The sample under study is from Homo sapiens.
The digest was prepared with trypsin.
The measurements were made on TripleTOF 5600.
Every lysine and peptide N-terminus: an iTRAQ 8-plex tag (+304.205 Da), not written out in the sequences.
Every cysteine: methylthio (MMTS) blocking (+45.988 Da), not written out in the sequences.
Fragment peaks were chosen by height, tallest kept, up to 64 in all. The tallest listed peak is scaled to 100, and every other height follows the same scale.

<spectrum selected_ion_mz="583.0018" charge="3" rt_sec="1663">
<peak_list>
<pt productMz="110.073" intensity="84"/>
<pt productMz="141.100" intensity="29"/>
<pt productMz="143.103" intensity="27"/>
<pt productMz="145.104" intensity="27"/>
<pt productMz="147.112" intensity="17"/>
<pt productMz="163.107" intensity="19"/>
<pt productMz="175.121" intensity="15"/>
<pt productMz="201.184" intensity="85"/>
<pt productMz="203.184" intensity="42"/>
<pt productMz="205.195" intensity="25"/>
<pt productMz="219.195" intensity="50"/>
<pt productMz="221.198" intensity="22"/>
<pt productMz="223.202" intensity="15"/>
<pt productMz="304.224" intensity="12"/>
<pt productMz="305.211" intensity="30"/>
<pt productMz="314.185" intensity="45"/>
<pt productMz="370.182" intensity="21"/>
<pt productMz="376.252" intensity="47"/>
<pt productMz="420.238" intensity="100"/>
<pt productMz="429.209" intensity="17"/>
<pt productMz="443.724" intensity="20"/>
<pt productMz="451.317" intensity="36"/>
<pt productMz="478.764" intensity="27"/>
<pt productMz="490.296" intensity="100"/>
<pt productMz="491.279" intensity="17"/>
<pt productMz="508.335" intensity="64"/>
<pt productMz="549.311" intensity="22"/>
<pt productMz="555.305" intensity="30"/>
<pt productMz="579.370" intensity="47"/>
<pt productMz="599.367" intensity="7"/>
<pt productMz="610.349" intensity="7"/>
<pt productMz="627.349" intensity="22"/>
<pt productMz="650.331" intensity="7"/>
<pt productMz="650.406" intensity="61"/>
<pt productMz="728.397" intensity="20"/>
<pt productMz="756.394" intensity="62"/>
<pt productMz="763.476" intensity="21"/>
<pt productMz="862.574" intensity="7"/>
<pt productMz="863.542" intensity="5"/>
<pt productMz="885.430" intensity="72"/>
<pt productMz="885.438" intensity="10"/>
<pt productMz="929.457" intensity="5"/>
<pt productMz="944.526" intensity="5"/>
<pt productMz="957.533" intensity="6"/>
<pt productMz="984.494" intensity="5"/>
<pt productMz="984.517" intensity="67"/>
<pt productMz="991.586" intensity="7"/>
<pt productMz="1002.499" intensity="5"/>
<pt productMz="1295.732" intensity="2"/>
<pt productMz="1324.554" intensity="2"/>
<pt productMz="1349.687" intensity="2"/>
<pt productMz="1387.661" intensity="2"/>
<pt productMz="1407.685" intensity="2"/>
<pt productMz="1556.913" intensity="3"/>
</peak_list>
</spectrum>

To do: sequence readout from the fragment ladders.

The precursor's neutral mass is 1745.984 Da, given m/z 583.0018 and charge 3+.

From the C-terminus, the y series, with water plus one proton (19.018) as its origin:
y1 451.317: +432.299 = K(+304.21)
y2 508.335: +57.018 = G
y3 579.370: +71.035 = A
y4 650.406: +71.036 = A
y6 862.574: +212.168 = a gap that could be L/I + V
Remainder from the last y ion to MH+: 884.42 = an unresolved gap

b ladder as read from the N-terminus, with a proton (1.007) as the base:
b1 376.252: +375.245 = A with the terminal +304.21
b2 490.296: +114.044 = N
b3 627.349: +137.053 = H
b4 756.394: +129.045 = E
b5 885.438: +129.044 = E
b6 984.494: +99.056 = V

Joining the ladders at b 984.494 and y 650.406: 113.10 = L/I

The match is the peptide ANHEEVLAAGK. Its calculated mass is 1745.989 Da. Caveat: nothing in these steps tells L from I.

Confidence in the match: confident
Assignments: 451.32 is y1, 508.34 is y2, 579.37 is y3, 650.41 is y4, 862.57 is y6, 376.25 is b1, 490.30 is b2, 627.35 is b3, 314.19 is b3^2, 756.39 is b4, 885.44 is b5, 984.49 is b6, 370.18 is b4-NH3^2, 599.37 is a3, 728.40 is a4, 110.07 is Imm-H, 305.21 is whole tag